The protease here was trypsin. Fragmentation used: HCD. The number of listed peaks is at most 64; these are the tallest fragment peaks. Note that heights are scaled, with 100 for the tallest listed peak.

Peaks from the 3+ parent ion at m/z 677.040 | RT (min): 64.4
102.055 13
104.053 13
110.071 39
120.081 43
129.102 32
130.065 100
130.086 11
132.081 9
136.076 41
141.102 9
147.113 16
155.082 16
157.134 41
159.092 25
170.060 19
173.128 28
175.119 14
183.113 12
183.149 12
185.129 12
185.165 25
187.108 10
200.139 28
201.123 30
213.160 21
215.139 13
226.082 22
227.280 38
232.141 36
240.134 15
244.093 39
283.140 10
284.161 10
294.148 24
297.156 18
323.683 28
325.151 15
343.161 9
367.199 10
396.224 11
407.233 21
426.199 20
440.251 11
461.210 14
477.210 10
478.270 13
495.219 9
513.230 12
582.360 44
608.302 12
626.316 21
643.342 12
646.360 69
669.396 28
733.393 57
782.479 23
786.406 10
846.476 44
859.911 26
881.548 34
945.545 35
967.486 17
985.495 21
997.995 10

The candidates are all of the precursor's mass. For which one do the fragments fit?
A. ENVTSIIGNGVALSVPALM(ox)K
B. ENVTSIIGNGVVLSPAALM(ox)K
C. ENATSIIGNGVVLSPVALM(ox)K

Option: B; peptide: ENVTSIIGNGVVLSPAALM(ox)K.

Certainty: 99%
Interpreted peaks:
* 102.055 = a1
* 104.053 = imm M
* 129.102 = y1-H2O
* 130.086 = y1-NH3
* 147.113 = y1
* 226.082 = b2-H2O
* 240.134 = int PAA
* 244.093 = b2
* 294.148 = y2
* 323.683 = y6²⁺
* 325.151 = b3-H2O
* 343.161 = b3
* 367.199 = y7²⁺
* 407.233 = y3
* 426.199 = b4-H2O
* 478.270 = y4
* 513.230 = b5-H2O
* 582.360 = y6-CH4SO
* 626.316 = b6-H2O
* 646.360 = y6
* 669.396 = y7-CH4SO
* 733.393 = y7
* 782.479 = y8-CH4SO
* 846.476 = y8
* 881.548 = y9-CH4SO
* 945.545 = y9
* 967.486 = b10-H2O
* 985.495 = b10